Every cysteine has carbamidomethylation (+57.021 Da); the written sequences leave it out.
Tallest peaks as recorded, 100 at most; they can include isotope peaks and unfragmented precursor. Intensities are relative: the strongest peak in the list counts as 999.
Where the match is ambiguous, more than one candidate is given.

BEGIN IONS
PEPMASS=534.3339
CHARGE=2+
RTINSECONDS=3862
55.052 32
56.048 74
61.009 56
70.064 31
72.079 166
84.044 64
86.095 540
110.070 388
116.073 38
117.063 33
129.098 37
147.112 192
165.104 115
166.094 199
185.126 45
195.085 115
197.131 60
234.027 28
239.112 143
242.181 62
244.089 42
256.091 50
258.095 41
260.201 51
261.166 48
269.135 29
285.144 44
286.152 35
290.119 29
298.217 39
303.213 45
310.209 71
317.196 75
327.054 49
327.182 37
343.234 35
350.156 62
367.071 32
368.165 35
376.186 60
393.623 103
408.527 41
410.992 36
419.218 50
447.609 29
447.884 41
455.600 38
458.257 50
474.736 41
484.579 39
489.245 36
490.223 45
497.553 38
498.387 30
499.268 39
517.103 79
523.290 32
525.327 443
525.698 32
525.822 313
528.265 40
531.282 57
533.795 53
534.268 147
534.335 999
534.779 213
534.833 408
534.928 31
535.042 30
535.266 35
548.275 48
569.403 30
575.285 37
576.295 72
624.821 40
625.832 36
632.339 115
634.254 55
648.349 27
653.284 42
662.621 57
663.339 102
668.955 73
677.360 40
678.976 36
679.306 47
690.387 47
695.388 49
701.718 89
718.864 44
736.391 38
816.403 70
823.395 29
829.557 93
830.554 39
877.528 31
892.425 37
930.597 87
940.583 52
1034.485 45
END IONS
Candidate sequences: {"HTFLPVLIK": 0.99}
Elemental formula: C53H86N12O11 | Precursor mass error: -0.6 ppm | Intensity explained: 44% | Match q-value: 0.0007 | Protein: Dihydrolipoamide acetyltransferase component of pyruvate dehydrogenase complex (L484_007206, W9S1D3) | Observed mass: 1066.653 Da
Labelled peaks: 147.112 y1+, 260.201 y2+, 569.403 y5+, 829.557 y7+, 930.597 y8+, 239.112 b2+, 499.268 b4+, 695.388 b6+, 368.165 b3-H2O+, 525.327 precursor-H2O++, 534.335 precursor++, 70.064 P immonium, 72.079 V immonium, 86.095 L/I immonium, 110.070 H immonium, 534.833 precursor++ M+1, 830.554 y7+ M+1

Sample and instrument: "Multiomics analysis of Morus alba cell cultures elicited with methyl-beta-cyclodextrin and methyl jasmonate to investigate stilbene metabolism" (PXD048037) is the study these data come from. Origin (species): Morus alba. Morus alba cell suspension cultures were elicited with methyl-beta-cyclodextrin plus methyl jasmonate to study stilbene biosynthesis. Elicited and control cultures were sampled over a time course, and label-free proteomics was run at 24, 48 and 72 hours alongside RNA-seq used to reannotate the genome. Experimental condition: material: suspension culture cells; extract: total protein, phenol extraction, tryptic digest; time: 24 h. Peptides were generated by digestion with trypsin. Instrument: 6550 iFunnel Q-TOF LC/MS (fragmentation by CID).